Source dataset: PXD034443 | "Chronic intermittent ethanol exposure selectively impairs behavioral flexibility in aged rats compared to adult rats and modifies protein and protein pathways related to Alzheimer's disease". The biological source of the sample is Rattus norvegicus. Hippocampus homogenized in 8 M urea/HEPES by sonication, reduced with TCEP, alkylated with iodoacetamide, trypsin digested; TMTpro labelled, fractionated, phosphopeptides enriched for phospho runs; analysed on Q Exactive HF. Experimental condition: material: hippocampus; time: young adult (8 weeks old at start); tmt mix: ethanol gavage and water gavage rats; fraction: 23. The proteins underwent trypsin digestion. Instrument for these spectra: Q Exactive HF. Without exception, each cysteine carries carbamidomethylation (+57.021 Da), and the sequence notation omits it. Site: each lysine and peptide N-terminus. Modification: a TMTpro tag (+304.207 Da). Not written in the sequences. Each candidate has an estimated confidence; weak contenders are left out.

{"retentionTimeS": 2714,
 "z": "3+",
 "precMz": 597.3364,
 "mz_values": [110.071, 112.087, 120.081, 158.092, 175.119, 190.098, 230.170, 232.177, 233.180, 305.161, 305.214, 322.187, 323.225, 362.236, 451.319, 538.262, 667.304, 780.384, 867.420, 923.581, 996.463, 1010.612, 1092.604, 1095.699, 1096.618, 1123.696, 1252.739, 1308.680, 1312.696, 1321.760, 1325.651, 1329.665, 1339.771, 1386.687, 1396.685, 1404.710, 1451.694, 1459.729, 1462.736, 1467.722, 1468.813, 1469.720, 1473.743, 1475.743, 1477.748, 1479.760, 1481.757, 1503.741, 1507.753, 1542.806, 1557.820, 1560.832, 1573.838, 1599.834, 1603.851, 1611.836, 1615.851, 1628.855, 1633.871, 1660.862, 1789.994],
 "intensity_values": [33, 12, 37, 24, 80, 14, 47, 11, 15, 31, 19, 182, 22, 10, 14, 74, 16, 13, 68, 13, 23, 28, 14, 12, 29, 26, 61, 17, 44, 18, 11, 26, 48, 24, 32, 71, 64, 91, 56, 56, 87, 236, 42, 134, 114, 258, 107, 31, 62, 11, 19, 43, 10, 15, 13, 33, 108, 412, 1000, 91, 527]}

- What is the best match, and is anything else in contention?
  GKESLESEFR [almost certain, 99%]

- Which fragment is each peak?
  175.119 -> y1 | 322.187 -> y2 | 538.262 -> y4 | 667.304 -> y5 | 780.384 -> y6 | 867.420 -> y7 | 996.463 -> y8 | 362.236 -> b1 | 923.581 -> b3 | 1010.612 -> b4 | 1123.696 -> b5 | 1252.739 -> b6 | 1339.771 -> b7 | 1468.813 -> b8 | 158.092 -> y1-NH3 | 305.161 -> y2-NH3 | 1321.760 -> b7-H2O | 1095.699 -> a5 | 1789.994 -> prec | 112.087 -> immonium R-NH3 | 120.081 -> immonium F | 305.214 -> whole tag

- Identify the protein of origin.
  Exocyst complex component 7 (Exoc7, O54922), residues 146 to 155.